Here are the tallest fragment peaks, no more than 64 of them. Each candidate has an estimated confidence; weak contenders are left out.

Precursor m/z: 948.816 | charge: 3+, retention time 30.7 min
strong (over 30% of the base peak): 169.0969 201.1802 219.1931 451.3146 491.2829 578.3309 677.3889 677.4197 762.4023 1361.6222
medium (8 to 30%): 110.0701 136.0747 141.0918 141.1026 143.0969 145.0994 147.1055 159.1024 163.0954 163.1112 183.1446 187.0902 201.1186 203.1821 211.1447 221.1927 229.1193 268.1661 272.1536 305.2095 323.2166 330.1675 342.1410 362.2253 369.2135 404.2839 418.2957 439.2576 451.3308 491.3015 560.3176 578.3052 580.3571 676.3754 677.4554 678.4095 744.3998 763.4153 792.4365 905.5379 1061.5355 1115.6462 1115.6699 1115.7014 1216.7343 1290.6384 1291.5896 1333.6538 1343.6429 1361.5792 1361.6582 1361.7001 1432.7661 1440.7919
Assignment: [iTRAQ8plex]-WSPSPSDDGGAPAVTPILDPEK[iTRAQ8plex] [almost certain, 99%]
Molecular formula: C113[13C]14H198N30[15N]2O41
Monoisotopic mass: 2843.4803 Da
Matched intensity: 38%
Backbone bonds with an ion: 11 of 21
From protein: Importin N-terminal domain-containing protein (Ahy_B06g081499, A0A444YLH2)
Location: 75-96
Taxon: Arachis hypogaea
Residues whose order the peaks leave open: P3-S4, P5-D7, D8-A11, P12-T15, P16-I17
Peak labels:
* 268.1661 = int. PAV
* 305.2095 = whole tag
* 369.2135 = int. PAVT
* 451.3146 = y1
* 491.2829 = b1
* 560.3176 = b2-H2O
* 578.3309 = b2
* 580.3571 = y2
* 677.4197 = y3
* 744.3998 = b4-H2O
* 762.4023 = b4
* 792.4365 = y4
* 905.5379 = y5
* 1061.5355 = b7
* 1115.6699 = y7
* 1343.6429 = b11-H2O
* 1361.6222 = b11

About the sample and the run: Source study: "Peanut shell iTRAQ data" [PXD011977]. The sample is from Arachis hypogaea. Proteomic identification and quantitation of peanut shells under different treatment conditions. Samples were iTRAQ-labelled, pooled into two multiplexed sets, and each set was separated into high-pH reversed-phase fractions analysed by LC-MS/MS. Experimental condition: run type: fraction series; material: shell; extract: high-pH reversed-phase peptide fraction; itraq channels: mixed treatment conditions. Digest: trypsin. Which instrument? TripleTOF 5600.